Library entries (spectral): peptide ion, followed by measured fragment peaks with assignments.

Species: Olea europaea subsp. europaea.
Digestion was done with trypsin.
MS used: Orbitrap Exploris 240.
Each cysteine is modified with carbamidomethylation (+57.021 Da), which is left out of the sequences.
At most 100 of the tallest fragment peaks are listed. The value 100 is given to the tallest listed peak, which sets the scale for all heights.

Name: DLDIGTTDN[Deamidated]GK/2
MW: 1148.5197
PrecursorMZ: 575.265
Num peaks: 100
120.081 21
120.091 2
129.102 8 y1-H2O
130.086 3 y1-NH3
131.081 13 int GT-CO
134.993 14
136.039 5
136.076 2
136.989 5
141.102 3
143.082 4
145.060 2
147.113 6 y1
154.050 11
156.102 2
158.092 2
159.076 17 int GT
166.965 10
168.961 5
171.076 5
175.119 4
183.112 4
187.108 5 y2-NH3
200.038 3
201.123 100 a2
204.134 21 y2
210.007 12
212.003 10
215.114 2
219.149 2
229.118 33 b2
232.140 3
234.124 2
235.074 17
260.197 2
262.120 2
272.160 2 int IGT
273.159 2
292.128 5
301.150 2 y3-H2O
301.187 11
316.150 3 a3
319.161 20 y3
326.135 3 b3-H2O
330.166 2
344.145 34 b3
347.229 2
352.044 2
358.182 5
375.150 2 int GTTD
376.193 33
396.074 2
398.072 2
416.176 2 y4-H2O
434.187 8 y4
447.261 2
448.223 3
474.199 2
490.178 3
491.221 21
517.223 2 y5-H2O
534.287 2
535.235 8 y5
560.341 2
566.196 2
594.361 3
597.303 2
603.259 2
618.271 2 y6-H2O
636.281 6 y6
638.288 16
657.287 3
658.358 7
675.295 9 y7-H2O
689.381 3
693.304 37 y7
718.290 2
735.309 3
752.321 17
760.419 11
788.386 2
798.421 2
806.387 12 y8
816.425 5
851.500 4
859.505 5
903.417 5
915.502 5
921.413 17 y9
974.305 3
990.320 4
991.324 15
996.379 2
997.395 2
998.371 5
1014.412 2
1015.417 2
1031.319 3
1047.359 3
1048.345 10
Chance of being right: 99%

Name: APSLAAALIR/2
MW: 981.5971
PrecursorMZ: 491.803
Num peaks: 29
120.081 89
129.102 24
131.082 16
136.076 27
141.102 38 a2
144.201 11
147.112 13
150.155 11
158.092 16 y1-NH3
169.097 15 b2
173.092 14
175.119 44 y1
185.093 24 int PS
201.123 20 int SL
210.133 11
226.812 12
233.163 20
238.119 13 b3-H2O
256.130 19 b3
261.159 13
310.179 13
323.151 13
369.212 16 b4
472.323 19 y4
543.362 41 y5
614.396 76 y6
727.482 31 y7
814.514 100 y8
944.353 13
Chance of being right: 99%

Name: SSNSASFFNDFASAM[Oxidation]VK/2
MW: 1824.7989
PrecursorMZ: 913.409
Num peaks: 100
120.081 52 imm(F)
126.055 10
129.102 9 y1-H2O
130.086 10 y1-NH3
136.076 27
138.055 17
147.077 17 a2
147.113 25 y1
155.082 9
157.061 11 b2-H2O
159.076 14 int SA
159.092 13
174.087 13 int SN-CO
175.071 27 b2
175.119 25
184.073 20 int SN-H2O
202.082 52 int SN
204.087 16
207.113 13 int SF-CO
211.072 9
219.080 9 int AM[Oxidation]
228.098 20 int SAS-H2O
235.107 11 int SF
246.108 12 int SAS
246.182 17 y2
255.109 9 int NSA-H2O
271.105 30 b3-H2O
272.171 10
273.120 14 int NSA
287.101 8
289.114 31 b3
297.119 13
306.111 10 int SAM[Oxidation]
315.130 23
325.112 10
329.221 14 y3-CH4SO
331.126 12
340.124 10
342.141 20
343.124 11
358.135 60 b4-H2O
360.153 9 int SNSA
366.141 9
375.168 10
376.144 45 b4
384.150 22
393.158 10
393.216 44 y3
400.256 15 y4-CH4SO
401.175 10
402.163 18
411.162 25
412.148 10
429.173 34 b5-H2O
430.157 12 b5-NH3
447.184 23 b5
464.258 26 y4
481.168 14
487.285 26 y5-CH4SO
498.195 13
499.181 13
516.204 9 b6-H2O
517.194 9 b6-NH3
524.210 10 int FFND
534.212 10 b6
551.286 61 y5
558.325 25 y6-CH4SO
574.229 8
618.250 16
622.323 53 y6
646.248 10
663.278 10 b7-H2O
664.268 10
681.286 8 b7
705.395 27 y7-CH4SO
753.303 8
769.396 40 y7
820.416 23 y8-CH4SO
829.343 8
884.415 35 y8
934.457 60 y9-CH4SO
935.447 13
981.440 9 y9-NH3
998.460 71 y9
1081.536 72 y10-CH4SO
1105.566 13
1128.492 9
1145.530 100 y10
1204.654 9
1228.602 50 y11-CH4SO
1292.595 58 y11
1315.631 88 y12-CH4SO
1361.631 9 y12-H2O
1362.628 10 y12-H2O 13C
1379.630 97 y12
1380.610 38
1386.659 22
1387.680 10
1450.679 33 y13
1473.712 12
Chance of being right: 99%